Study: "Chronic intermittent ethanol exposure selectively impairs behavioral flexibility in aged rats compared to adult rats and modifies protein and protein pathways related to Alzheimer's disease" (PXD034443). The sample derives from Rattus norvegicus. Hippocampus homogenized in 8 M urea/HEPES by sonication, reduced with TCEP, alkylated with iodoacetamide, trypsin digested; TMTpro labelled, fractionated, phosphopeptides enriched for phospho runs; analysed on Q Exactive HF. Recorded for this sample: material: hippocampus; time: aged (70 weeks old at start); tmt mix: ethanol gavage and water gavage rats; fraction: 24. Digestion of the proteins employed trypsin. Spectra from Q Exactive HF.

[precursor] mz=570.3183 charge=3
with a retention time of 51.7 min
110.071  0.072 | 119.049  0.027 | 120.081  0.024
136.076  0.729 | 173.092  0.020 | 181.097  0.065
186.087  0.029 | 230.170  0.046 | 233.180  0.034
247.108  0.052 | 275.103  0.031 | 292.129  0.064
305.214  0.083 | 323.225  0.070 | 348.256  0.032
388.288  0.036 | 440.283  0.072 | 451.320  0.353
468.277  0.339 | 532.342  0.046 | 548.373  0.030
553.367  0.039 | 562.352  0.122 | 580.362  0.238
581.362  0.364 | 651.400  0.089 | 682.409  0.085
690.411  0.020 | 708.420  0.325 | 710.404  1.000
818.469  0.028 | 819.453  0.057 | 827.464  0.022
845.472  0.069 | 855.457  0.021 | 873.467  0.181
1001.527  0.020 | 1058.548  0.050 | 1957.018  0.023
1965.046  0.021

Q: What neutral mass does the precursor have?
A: Applying (m/z − 1.00728) × 3 yields 1707.933 Da.

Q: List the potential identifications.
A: [+304.2071]-YIEYQGAEK[+304.2071], probability 99%

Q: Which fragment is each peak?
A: 136.076 is imm(Y); 186.087 is internal QG; 292.129 is internal YQ; 305.214 is cleaved tag; 440.283 is a1; 451.320 is y1; 468.277 is b1; 553.367 is a2; 562.352 is y2-H2O; 580.362 is y2; 581.362 is b2; 651.400 is y3; 682.409 is a3; 690.411 is y4-H2O; 708.420 is y4; 710.404 is b3; 818.469 is y5-H2O; 819.453 is y5-NH3; 845.472 is a4; 855.457 is b4-H2O; 873.467 is b4; 1001.527 is b5; 1058.548 is b6